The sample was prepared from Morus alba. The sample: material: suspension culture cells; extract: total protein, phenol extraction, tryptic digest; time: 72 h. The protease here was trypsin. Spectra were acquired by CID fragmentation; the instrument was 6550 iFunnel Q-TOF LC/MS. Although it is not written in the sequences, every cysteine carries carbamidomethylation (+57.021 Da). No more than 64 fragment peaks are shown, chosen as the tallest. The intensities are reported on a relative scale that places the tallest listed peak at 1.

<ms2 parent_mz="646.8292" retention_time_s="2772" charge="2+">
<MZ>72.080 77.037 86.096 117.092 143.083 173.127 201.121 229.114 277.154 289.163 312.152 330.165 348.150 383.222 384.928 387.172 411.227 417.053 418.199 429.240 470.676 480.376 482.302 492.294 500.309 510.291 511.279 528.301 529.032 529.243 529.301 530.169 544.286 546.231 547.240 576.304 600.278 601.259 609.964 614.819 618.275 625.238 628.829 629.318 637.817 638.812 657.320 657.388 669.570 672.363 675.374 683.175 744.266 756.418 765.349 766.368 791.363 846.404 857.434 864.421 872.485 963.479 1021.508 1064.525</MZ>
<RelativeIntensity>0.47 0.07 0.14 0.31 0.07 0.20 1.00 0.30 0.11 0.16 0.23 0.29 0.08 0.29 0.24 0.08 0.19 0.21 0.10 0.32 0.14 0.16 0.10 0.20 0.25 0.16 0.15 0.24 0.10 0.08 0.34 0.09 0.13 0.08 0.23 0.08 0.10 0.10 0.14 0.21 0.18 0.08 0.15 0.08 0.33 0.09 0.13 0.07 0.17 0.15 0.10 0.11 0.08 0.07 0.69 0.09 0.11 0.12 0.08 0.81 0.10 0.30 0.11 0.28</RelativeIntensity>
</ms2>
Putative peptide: EVTVVFAEENR (confident)
Precursor neutral mass: 1291.644 Da
Order not fixed by the main ion series: E1-V2, N10-R11
What each peak is:
  72.080 V immonium
  201.121 a2+
  229.114 b2+
  289.163 y2+
  312.152 b3-H2O+
  330.165 b3+
  411.227 b4-H2O+
  418.199 y3+
  429.240 b4+
  500.309 a5+
  510.291 b5-H2O+
  528.301 b5+
  529.243 y4-H2O+
  547.240 y4+
  600.278 y5-H2O+
  601.259 y5-NH3+
  618.275 y5+
  637.817 precursor-H2O++
  675.374 b6+
  765.349 y6+
  846.404 y7-H2O+
  857.434 b8-H2O+
  864.421 y7+
  963.479 y8+
  1064.525 y9+